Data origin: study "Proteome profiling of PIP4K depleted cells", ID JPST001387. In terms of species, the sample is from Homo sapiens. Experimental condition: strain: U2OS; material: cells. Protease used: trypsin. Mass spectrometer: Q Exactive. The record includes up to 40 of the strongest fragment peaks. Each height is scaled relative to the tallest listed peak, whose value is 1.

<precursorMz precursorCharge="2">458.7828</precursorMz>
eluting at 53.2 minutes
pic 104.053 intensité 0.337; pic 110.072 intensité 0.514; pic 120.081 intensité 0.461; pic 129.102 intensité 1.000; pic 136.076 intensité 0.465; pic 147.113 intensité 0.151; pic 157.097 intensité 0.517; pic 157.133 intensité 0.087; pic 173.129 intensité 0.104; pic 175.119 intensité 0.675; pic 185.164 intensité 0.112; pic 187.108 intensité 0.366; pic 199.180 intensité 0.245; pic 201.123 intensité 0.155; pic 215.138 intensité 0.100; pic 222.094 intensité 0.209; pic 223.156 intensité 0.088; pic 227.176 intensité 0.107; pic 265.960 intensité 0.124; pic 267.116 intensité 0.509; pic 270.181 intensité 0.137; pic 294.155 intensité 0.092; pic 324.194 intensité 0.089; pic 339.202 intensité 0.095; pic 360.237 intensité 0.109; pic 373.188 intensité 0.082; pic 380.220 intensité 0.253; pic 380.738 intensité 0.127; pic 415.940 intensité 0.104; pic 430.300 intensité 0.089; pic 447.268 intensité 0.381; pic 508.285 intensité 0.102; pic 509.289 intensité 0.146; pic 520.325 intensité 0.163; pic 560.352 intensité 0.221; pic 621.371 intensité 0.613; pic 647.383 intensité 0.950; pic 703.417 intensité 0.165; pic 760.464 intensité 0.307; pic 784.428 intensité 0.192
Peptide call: (+43.01)-LLSISGKR - strong
Mods: carbamylation on the N-terminus
Chemical formula: C39H73N13O12
Precursor error: +1.0 ppm
Bonds covered: 6 of 7
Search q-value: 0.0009
Taxon: Homo sapiens
Residues the ladder does not order: G6-K7
Fragment matches: a1 at 129.102; y6 at 647.383; y1 at 175.119; b1 at 157.097; y4 at 447.268; y7 at 760.464; y5 at 560.352; internal-LS at 201.123; b2 at 270.181; y7 2+ at 380.738; y3 at 360.237; internal-LS-CO at 173.129; b3-H2O at 339.202; y6 2+ at 324.194